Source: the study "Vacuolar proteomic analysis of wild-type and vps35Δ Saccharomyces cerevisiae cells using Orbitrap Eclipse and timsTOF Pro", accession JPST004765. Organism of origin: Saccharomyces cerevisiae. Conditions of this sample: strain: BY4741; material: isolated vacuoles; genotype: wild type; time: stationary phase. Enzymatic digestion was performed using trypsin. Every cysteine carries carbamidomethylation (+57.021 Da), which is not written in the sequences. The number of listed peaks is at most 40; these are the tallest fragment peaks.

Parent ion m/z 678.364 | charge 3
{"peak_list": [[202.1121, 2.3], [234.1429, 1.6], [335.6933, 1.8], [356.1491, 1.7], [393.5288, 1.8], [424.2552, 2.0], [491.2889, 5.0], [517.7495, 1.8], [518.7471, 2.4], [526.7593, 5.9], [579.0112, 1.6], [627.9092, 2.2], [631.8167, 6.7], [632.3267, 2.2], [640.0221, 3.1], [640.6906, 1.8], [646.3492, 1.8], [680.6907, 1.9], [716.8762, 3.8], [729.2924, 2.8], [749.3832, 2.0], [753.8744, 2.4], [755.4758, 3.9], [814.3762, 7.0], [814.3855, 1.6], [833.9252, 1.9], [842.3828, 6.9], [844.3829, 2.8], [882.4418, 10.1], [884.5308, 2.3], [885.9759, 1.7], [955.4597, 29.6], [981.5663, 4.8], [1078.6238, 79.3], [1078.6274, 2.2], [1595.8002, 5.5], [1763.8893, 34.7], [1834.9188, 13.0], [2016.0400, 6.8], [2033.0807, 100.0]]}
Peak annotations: 755.4758 y7, 981.5663 y9 +PE, 491.2889 y9^2, 1078.6238 y10 +P, 640.0221 y18^3, 729.2924 b7, 842.3828 b8 +L, 955.4597 b9 +L, 526.7593 b10^2 +P, 356.1491 b7-H2O^2, 517.7495 b10-H2O^2, 814.3855 a8, 2033.0807 precursor
Peptide: DTGNHGFLLPPENIKPVGK - fairly high, 90%
Intensity explained: 66%; Backbone bonds with an ion: 6 of 18; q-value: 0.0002; Protein's organism: Saccharomyces cerevisiae; Observed mass: 2032.070 Da; Order not shown by the fragments: T2-F7, P11-E12, N13-K19